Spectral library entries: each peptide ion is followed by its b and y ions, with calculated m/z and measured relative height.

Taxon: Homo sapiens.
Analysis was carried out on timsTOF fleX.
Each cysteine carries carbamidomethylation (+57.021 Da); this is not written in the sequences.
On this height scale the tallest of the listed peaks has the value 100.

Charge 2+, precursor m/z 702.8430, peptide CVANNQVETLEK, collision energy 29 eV
260.106|82% = b2
331.143|83% = b3
490.287|26% = y4
619.330|33% = y5
786.356|76% = b7
846.457|73% = y7
915.399|27% = b8
960.500|100% = y8
1074.543|78% = y9
1145.580|99% = y10
1244.648|44% = y11
1258.573|24% = b11

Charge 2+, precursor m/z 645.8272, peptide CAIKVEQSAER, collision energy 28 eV
345.159|79% = b3
473.254|27% = b4
572.323|39% = b5
590.289|59% = y5
719.332|35% = y6
818.400|100% = y7
946.495|39% = y8
1059.579|34% = y9

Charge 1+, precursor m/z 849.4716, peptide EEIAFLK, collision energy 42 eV
372.177|53% = b3
443.214|36% = b4
478.302|100% = y4
590.282|50% = b5
591.386|64% = y5
703.366|54% = b6